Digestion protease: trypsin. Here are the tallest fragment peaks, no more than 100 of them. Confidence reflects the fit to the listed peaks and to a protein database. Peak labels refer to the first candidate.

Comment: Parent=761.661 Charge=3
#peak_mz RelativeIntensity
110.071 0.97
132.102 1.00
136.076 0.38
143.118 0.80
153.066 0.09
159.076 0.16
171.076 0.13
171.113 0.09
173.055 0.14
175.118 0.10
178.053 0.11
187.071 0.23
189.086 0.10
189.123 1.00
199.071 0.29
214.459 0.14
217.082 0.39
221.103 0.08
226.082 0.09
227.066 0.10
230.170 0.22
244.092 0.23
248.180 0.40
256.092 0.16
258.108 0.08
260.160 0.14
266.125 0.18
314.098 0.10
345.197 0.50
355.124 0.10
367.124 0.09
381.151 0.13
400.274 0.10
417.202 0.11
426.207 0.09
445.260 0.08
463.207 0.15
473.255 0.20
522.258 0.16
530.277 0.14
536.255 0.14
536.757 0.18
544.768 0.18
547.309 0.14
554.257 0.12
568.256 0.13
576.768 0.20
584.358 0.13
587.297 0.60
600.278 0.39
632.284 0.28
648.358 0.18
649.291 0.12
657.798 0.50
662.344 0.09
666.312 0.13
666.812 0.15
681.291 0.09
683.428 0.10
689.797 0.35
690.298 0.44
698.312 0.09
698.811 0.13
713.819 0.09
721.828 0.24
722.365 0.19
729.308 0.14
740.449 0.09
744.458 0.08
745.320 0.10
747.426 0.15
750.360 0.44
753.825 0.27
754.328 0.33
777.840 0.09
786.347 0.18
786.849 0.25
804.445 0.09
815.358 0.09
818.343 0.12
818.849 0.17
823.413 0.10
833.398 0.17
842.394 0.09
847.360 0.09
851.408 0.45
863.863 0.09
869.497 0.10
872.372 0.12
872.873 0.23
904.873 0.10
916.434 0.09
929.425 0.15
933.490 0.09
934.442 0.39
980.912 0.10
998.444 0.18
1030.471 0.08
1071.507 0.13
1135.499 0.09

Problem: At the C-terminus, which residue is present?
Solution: It is leucine or isoleucine (L/I).

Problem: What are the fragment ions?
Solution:
| m/z | ion |
|---|---|
| 132.102 | y1 |
| 189.123 | y2 |
| 260.160 | y3 |
| 345.197 | b1 |
| 473.255 | b2 |
| 530.277 | b3 |
| 587.297 | b4 |
| 750.360 | b5 |
| 851.408 | b6 |
| 998.444 | b7 |
| 1135.499 | b8 |
| 568.256 | b8^2+ |
| 632.284 | b9^2+ |
| 689.797 | b10^2+ |
| 753.825 | b11^2+ |
| 818.343 | b12^2+ |
| 171.113 | y2-H2O |
| 833.398 | b6-H2O |
| 934.442 | b7-CH4SO |
| 1071.507 | b8-CH4SO |
| 681.291 | b10-NH3^2+ |
| 745.320 | b11-NH3^2+ |
| 445.260 | a2 |
| 722.365 | a5 |
| 823.413 | a6 |
| 244.092 | internal-DAG |
| 381.151 | internal-HQD |
| 110.071 | imm H |
| 136.076 | imm Y |
| 230.170 | cleaved tag |
| 690.298 | b10^2+ iso1 |
| 754.328 | b11^2+ iso1 |
| 818.849 | b12^2+ iso1 |

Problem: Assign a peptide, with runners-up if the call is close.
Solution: [TMT6plex]-DQGGYTM[Oxidation]HQDQEGDTDAGL (high, 99%)

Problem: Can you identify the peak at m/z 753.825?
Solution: The peak at m/z 753.825 is assigned to b11^2+, which represents the first 11 residues (DQGGYTMHQDQ), charge 2+.

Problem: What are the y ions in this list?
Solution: y1, y2 and y3.

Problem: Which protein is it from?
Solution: Microtubule-associated protein tau (MAPT, P10636), residues 25 to 43.